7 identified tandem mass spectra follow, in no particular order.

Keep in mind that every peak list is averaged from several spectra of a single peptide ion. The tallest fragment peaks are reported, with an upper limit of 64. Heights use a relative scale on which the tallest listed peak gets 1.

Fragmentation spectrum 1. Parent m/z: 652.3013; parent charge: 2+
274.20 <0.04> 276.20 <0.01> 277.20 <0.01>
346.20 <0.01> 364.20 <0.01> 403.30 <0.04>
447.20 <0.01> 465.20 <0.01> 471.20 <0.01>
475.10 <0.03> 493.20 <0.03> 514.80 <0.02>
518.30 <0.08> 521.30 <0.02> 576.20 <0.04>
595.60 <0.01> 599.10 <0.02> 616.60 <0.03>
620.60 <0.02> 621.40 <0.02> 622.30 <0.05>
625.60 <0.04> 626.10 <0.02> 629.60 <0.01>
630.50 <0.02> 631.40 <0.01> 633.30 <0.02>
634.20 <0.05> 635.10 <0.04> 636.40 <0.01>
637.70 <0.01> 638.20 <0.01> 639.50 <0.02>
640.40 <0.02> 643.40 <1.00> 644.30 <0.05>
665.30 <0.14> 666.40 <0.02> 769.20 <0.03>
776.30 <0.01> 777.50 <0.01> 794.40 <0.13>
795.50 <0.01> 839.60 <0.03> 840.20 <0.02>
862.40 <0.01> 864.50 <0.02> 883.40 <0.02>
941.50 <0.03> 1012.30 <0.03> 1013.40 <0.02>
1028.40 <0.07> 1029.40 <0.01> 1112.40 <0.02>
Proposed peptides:
- QFSFEFDEVR: 0.99
Monoisotopic mass: 1302.5881 Da | Source protein: Uncharacterized ABC transporter ATP-binding protein C16H5.08c (SPBC16H5.08c, O42943) | Order not shown by the fragments: Q1-F2, V9-R10
Ion assignments: 274.20 y(2) +VR; 403.30 y(3) +E; 518.30 y(4) +D; 665.30 y(5) +F; 794.40 y(6) +E; 941.50 y(7) +F; 1028.40 y(8) +S; 639.50 b(5); 493.20 b(4)-17; 621.40 b(5)-18; 622.30 b(5)-17; 1012.30 b(8)-18; 1112.40 b(9)-17; 643.40 parent-18^2; 666.40 y(5) M+1; 795.50 y(6) M+1; 1029.40 y(8) M+1

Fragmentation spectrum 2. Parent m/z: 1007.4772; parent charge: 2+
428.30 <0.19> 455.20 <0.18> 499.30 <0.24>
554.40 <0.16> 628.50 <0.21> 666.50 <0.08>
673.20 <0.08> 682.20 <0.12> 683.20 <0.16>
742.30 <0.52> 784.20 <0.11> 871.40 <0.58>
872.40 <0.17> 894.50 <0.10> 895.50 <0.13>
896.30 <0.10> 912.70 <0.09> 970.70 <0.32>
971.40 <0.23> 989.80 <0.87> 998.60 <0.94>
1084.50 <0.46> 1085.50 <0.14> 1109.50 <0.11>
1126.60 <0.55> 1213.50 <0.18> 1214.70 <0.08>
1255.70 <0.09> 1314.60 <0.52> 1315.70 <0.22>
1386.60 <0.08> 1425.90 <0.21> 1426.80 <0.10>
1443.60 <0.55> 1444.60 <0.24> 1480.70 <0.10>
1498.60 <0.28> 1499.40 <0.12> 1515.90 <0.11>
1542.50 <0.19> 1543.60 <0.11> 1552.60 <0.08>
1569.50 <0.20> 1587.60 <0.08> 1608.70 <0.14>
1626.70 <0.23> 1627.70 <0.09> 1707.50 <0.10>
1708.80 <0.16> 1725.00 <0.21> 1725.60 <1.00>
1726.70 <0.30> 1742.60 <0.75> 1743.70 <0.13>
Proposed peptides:
- QTNQVETENVENEAGVPR: 0.99
Monoisotopic mass: 2012.9399 Da | Source protein: ARS-binding protein 2 (abp2, Q9USY4) | Order not shown by the fragments: Q1-Q4, G15-V16, P17-R18
Ion assignments: 428.30 y(4); 499.30 y(5) +A; 628.50 y(6) +E; 742.30 y(7) +N; 871.40 y(8) +E; 970.70 y(9) +V; 1084.50 y(10) +N; 1213.50 y(11) +E; 1314.60 y(12) +T; 1443.60 y(13) +E; 1542.50 y(14) +V; 1386.60 b(12); 1742.60 b(16); 455.20 b(4)-17; 554.40 b(5)-17; 682.20 b(6)-18; 683.20 b(6)-17; 784.20 b(7)-17; 1498.60 b(13)-17; 1569.50 b(14)-17; 1626.70 b(15)-17; 998.60 parent-18^2; 872.40 y(8) M+1; 1085.50 y(10) M+1; 1214.70 y(11) M+1; 1315.70 y(12) M+1; 1444.60 y(13) M+1; 1499.40 b(13)-17 M+1; 1543.60 y(14) M+1; 1627.70 b(15)-17 M+1; 1743.70 b(16) M+1

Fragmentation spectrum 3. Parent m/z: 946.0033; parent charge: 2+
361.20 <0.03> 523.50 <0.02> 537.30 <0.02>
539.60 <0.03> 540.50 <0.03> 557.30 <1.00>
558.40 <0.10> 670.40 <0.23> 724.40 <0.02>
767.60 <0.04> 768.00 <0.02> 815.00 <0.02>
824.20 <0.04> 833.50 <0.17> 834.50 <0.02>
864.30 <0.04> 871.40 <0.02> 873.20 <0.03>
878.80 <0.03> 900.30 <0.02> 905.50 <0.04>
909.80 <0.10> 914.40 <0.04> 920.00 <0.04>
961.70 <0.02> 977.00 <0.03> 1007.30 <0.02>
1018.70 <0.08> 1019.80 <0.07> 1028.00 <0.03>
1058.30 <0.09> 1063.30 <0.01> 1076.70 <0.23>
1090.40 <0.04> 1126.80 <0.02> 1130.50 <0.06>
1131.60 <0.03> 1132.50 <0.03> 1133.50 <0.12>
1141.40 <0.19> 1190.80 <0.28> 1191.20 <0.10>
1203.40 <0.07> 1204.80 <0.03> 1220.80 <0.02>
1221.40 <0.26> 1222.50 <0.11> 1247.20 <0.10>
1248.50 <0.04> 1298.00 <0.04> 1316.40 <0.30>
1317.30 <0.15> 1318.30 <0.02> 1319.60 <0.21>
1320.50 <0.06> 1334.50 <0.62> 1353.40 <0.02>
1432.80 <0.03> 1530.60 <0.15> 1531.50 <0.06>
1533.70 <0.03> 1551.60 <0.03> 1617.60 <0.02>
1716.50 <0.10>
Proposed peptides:
- MLITLGEDGQYLPVSVR: 0.99
Monoisotopic mass: 1889.9921 Da | Source protein: 26S proteasome regulatory subunit rpn1 (rpn1, P87048) | Order not shown by the fragments: M1-I3, G6-E7, G9-Q10, P13-V14, V16-R17
Ion assignments: 361.20 y(3) +SVR; 557.30 y(5) +PV; 670.40 y(6) +L; 833.50 y(7) +Y; 1133.50 y(10) +DGQ; 1319.60 y(12) +GE; 1432.80 y(13) +L; 1533.70 y(14) +T; 767.60 y(14)^2; 873.20 b(8); 1058.30 b(10) +GQ; 1221.40 b(11) +Y; 1334.50 b(12) +L; 1530.60 b(14) +PV; 1617.60 b(15) +S; 871.40 y(16)-18^2; 1203.40 b(11)-18; 1316.40 b(12)-18; 558.40 y(5) M+1; 834.50 y(7) M+1; 1222.50 b(11) M+1; 1317.30 b(12)-18 M+1; 1320.50 y(12) M+1; 1531.50 b(14) M+1

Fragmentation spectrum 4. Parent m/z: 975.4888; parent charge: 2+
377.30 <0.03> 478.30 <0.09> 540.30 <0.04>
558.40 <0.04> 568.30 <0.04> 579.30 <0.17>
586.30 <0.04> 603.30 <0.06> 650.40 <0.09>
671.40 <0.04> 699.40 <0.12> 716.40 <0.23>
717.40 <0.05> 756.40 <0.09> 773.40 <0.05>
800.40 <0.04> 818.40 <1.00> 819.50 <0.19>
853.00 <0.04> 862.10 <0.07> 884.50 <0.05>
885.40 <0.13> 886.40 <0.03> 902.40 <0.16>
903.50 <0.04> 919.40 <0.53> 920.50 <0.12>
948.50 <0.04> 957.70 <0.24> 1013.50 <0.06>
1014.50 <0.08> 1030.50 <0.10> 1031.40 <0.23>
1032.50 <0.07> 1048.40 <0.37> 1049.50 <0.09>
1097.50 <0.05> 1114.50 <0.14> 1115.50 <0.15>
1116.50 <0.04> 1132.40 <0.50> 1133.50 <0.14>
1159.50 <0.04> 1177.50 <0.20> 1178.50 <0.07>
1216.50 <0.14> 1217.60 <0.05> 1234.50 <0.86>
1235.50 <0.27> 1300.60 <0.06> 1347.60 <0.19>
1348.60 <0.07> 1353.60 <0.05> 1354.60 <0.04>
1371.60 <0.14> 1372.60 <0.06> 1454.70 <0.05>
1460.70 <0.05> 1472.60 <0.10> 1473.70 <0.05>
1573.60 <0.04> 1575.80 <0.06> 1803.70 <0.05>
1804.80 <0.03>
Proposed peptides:
- NLFDLLGEETPAATTTEK: 0.99
Monoisotopic mass: 1948.9630 Da | Source protein: Ribosome-associated protein oga1 (oga1, O42914) | Order not shown by the fragments: N1-L2, P11-A12, T16-E17
Ion assignments: 377.30 y(3) +TEK; 478.30 y(4) +T; 579.30 y(5) +T; 650.40 y(6) +A; 818.40 y(8) +PA; 919.40 y(9) +T; 1048.40 y(10) +E; 1177.50 y(11) +E; 1234.50 y(12) +G; 1347.60 y(13) +L; 1460.70 y(14) +L; 1575.80 y(15) +D; 862.10 y(16)^2 +F; 603.30 b(5); 716.40 b(6) +L; 773.40 b(7) +G; 902.40 b(8) +E; 1031.40 b(9) +E; 1132.40 b(10) +T; 1300.60 b(12) +PA; 1371.60 b(13) +A; 1472.60 b(14) +T; 1573.60 b(15) +T; 1803.70 b(17) +TE; 800.40 y(8)-18; 1030.50 y(10)-18; 1159.50 y(11)-18; 1216.50 y(12)-18; 853.00 y(16)-18^2; 586.30 b(5)-17; 699.40 b(6)-17; 756.40 b(7)-17; 884.50 b(8)-18; 885.40 b(8)-17; 1013.50 b(9)-18; 1014.50 b(9)-17; 1114.50 b(10)-18; 1115.50 b(10)-17; 1353.60 b(13)-18; 1454.70 b(14)-18; 717.40 b(6) M+1; 819.50 y(8) M+1; 886.40 b(8)-17 M+1; 903.50 b(8) M+1; 920.50 y(9) M+1; 1032.50 b(9) M+1; 1049.50 y(10) M+1; 1116.50 b(10)-17 M+1; 1133.50 b(10) M+1; 1178.50 y(11) M+1; 1217.60 y(12)-18 M+1; 1235.50 y(12) M+1; 1348.60 y(13) M+1; 1372.60 b(13) M+1; 1473.70 b(14) M+1; 1804.80 b(17) M+1

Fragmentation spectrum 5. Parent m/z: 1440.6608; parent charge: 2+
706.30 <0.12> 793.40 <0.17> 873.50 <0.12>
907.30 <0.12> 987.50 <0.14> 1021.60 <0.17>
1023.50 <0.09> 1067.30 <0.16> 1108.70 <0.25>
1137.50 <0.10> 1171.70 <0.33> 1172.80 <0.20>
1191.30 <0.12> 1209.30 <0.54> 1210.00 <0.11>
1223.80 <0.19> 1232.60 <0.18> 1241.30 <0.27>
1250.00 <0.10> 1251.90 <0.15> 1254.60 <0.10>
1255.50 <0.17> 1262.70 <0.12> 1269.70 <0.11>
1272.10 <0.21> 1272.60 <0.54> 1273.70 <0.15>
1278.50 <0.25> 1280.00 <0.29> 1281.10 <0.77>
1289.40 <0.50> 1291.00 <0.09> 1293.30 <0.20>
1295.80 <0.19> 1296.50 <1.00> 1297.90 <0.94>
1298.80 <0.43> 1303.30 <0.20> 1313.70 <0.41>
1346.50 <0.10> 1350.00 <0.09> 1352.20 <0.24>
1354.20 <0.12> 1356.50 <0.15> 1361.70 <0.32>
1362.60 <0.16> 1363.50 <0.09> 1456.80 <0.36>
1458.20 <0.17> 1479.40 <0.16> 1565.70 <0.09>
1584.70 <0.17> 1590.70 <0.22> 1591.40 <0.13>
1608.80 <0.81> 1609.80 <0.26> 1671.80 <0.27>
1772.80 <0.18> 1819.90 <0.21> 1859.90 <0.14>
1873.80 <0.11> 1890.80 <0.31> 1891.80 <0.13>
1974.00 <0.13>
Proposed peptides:
- RGQYSNSNNSTSQPSPNAELSNFNPVA: 0.99
Monoisotopic mass: 2879.3070 Da | Source protein: Uncharacterized protein C12G12.07c (SPAC12G12.07c, Q09871) | Order not shown by the fragments: R1-N6, P14-S15, P16-N17, E19-F23, N24-A27
Ion assignments: 1272.60 y(12); 1456.80 y(14) +PS; 1584.70 y(15) +Q; 1671.80 y(16) +S; 1772.80 y(17) +T; 1859.90 y(18) +S; 1974.00 y(19) +N; 706.30 b(6); 793.40 b(7) +S; 907.30 b(8) +N; 1021.60 b(9) +N; 1108.70 b(10) +S; 1209.30 b(11) +T; 1296.50 b(12) +S; 1608.80 b(15) +QPS; 1819.90 b(17) +PN; 1890.80 b(18) +A; 1241.30 b(23)^2; 1254.60 y(12)-18; 1255.50 y(12)-17; 1278.50 b(12)-18; 1590.70 b(15)-18; 1873.80 b(18)-17; 1273.70 y(12) M+1; 1609.80 b(15) M+1; 1891.80 b(18) M+1

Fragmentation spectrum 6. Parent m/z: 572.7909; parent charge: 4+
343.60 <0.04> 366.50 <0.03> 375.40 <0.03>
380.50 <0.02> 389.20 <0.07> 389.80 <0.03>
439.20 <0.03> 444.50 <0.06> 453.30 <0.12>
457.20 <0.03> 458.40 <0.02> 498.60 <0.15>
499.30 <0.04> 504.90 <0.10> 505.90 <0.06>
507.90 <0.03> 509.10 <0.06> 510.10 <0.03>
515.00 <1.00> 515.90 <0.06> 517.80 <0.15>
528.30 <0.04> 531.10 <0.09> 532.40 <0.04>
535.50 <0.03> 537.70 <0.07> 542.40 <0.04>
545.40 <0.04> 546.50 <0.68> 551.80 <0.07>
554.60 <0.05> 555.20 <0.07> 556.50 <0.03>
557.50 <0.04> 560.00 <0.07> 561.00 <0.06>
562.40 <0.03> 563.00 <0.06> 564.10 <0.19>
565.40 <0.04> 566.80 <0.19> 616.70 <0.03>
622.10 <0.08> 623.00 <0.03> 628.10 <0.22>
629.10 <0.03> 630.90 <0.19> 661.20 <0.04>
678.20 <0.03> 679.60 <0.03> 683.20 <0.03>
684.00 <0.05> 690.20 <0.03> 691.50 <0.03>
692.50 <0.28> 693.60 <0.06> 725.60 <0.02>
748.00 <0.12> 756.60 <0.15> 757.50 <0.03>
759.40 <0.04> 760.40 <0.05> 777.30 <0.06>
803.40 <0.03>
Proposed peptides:
- QHPGEEVQELIPQIGTGHYR: 0.90
Monoisotopic mass: 2287.1345 Da | Source protein: Serine/threonine-protein kinase csk1 (csk1, P36615) | Order not shown by the fragments: Q1-E6, P12-Q13, I14-R20
Ion assignments: 803.40 y(7); 515.00 y(9)^2 +PQ; 628.10 y(11)^2 +LI; 692.50 y(12)^2 +E; 756.60 y(13)^2 +Q; 504.90 y(13)^3; 678.20 b(6); 777.30 b(7) +V; 453.30 b(8)^2 +Q; 517.80 b(9)^2 +E; 630.90 b(11)^2 +LI; 531.10 b(5)-18; 622.10 b(11)-18^2

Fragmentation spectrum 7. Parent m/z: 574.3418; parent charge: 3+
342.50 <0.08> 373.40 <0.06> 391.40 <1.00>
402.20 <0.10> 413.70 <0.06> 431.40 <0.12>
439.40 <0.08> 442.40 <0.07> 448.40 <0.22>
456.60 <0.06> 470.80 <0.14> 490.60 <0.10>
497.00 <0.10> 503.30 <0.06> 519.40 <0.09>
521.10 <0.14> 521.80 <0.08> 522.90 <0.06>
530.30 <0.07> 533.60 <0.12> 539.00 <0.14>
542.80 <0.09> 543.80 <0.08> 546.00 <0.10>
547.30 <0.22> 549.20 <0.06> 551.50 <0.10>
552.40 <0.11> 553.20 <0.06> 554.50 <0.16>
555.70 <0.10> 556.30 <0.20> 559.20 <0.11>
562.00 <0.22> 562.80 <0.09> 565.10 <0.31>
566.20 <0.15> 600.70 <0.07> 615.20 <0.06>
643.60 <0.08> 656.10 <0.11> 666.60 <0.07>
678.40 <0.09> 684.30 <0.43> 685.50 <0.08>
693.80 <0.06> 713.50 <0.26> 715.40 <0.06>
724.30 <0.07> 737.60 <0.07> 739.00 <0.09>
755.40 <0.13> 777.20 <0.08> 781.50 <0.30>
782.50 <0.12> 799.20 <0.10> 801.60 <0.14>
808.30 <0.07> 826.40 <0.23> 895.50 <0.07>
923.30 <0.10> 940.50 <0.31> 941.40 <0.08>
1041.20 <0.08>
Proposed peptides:
- LPIGGFAGLNPPLTVVR: 0.90
Monoisotopic mass: 1720.0036 Da | Source protein: Probable ubiquitin fusion degradation protein C12B10.01c (SPAC12B10.01c, Q10435) | Order not shown by the fragments: L1-A7, P12-T14, V16-R17
Ion assignments: 373.40 y(3) +VVR; 684.30 y(6) +PLT; 781.50 y(7) +P; 391.40 y(7)^2; 895.50 y(8) +N; 448.40 y(8)^2; 533.60 y(10)^2 +GL; 713.50 b(8); 826.40 b(9) +L; 413.70 b(9)^2; 940.50 b(10) +N; 470.80 b(10)^2; 519.40 b(11)^2 +P; 724.30 b(15)^2; 715.40 b(15)-18^2; 782.50 y(7) M+1; 941.40 b(10) M+1

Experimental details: organism=Schizosaccharomyces pombe. The technique used to fragment the peptides was CID. Fragment m/z values are accurate only to about 0.5.